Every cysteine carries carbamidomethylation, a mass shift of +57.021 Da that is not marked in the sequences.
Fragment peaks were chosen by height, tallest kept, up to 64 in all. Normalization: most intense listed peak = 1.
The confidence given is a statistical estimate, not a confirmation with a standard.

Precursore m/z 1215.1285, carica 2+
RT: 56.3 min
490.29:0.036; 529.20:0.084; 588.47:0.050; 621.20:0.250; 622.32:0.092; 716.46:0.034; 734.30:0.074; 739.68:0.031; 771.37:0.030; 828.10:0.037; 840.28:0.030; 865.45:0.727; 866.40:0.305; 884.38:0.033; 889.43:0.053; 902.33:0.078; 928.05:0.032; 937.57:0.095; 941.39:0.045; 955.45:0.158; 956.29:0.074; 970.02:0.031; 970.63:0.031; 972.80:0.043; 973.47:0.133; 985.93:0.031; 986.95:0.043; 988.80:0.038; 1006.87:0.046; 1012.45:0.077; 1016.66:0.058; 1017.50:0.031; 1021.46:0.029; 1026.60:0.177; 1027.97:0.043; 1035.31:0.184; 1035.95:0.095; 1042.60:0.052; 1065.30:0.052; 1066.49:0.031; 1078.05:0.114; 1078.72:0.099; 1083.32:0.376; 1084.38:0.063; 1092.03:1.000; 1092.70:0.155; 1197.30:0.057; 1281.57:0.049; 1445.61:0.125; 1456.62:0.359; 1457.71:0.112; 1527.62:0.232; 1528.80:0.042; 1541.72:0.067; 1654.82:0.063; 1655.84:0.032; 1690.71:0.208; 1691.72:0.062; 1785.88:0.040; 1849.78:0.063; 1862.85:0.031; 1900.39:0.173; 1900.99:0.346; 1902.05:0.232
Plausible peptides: {"GAVGIMPIYAPEELVHATGYLPM": 0.90}
Mods: none
Chemical formula: C112H173N25O31S2
Precursor mass error: +10.4 ppm
Backbone bonds with an ion: 9 of 22
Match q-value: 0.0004
Source protein: R-phenyllactate dehydratase beta subunit (fldC, A0A136WEH2)
Location: 32-54
Neutral mass: 2428.242 Da
Fragment annotation:
490.29:0.036 (unassigned); 529.20:0.084 (b6); 588.47:0.050 (unassigned); 621.20:0.250 (unassigned); 622.32:0.092 (unassigned); 716.46:0.034 (unassigned); 734.30:0.074 (y7-H2O); 739.68:0.031 (unassigned); 771.37:0.030 (unassigned); 828.10:0.037 (unassigned); 840.28:0.030 (unassigned); 865.45:0.727 (unassigned); 866.40:0.305 (unassigned); 884.38:0.033 (b9-H2O); 889.43:0.053 (y8); 902.33:0.078 (unassigned); 928.05:0.032 (unassigned); 937.57:0.095 (unassigned); 941.39:0.045 (unassigned); 955.45:0.158 (b10-H2O); 956.29:0.074 (b10-H2O 13C); 970.02:0.031 (unassigned); 970.63:0.031 (unassigned); 972.80:0.043 (unassigned); 973.47:0.133 (b10); 985.93:0.031 (unassigned); 986.95:0.043 (unassigned); 988.80:0.038 (unassigned); 1006.87:0.046 (unassigned); 1012.45:0.077 (unassigned); 1016.66:0.058 (y18++); 1017.50:0.031 (unassigned); 1021.46:0.029 (unassigned); 1026.60:0.177 (b20-H2O++); 1027.97:0.043 (unassigned); 1035.31:0.184 (b20++); 1035.95:0.095 (unassigned); 1042.60:0.052 (unassigned); 1065.30:0.052 (unassigned); 1066.49:0.031 (unassigned); 1078.05:0.114 (unassigned); 1078.72:0.099 (unassigned); 1083.32:0.376 (unassigned); 1084.38:0.063 (unassigned); 1092.03:1.000 (b21++); 1092.70:0.155 (y20-H2O++); 1197.30:0.057 (unassigned); 1281.57:0.049 (unassigned); 1445.61:0.125 (unassigned); 1456.62:0.359 (y13); 1457.71:0.112 (y13 13C); 1527.62:0.232 (y14); 1528.80:0.042 (y14 13C); 1541.72:0.067 (unassigned); 1654.82:0.063 (unassigned); 1655.84:0.032 (unassigned); 1690.71:0.208 (y15); 1691.72:0.062 (y15 13C); 1785.88:0.040 (y16-H2O); 1849.78:0.063 (b18); 1862.85:0.031 (unassigned); 1900.39:0.173 (unassigned); 1900.99:0.346 (y17); 1902.05:0.232 (y17 13C)

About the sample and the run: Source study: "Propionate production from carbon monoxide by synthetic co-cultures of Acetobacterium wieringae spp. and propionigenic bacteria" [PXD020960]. Species in the dataset: Acetobacterium wieringae and Anaerotignum neopropionicum DSM 3847. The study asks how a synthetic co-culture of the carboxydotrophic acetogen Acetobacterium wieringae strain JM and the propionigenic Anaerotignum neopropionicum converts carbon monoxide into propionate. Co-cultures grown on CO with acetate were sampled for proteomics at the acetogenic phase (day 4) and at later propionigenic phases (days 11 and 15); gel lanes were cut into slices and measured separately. The sample: strain: Acetobacterium wieringae strain JM + Anaerotignum neopropionicum DSM 3847; material: cell pellet; treatment: carbon monoxide with 20 mM acetate; medium: basal medium with 1 mM formate, 0.1 g/L yeast extract, 20 mM acetate, CO/N2/CO2 (50:30:20) headspace; time: day 15; extract: SDS lysate, in-gel trypsin digest; fraction: gel slice 1. Proteins were cut into peptides with trypsin. Setup: LTQ Orbitrap, CID. MS2 resolution: low (0.5 m/z tolerance).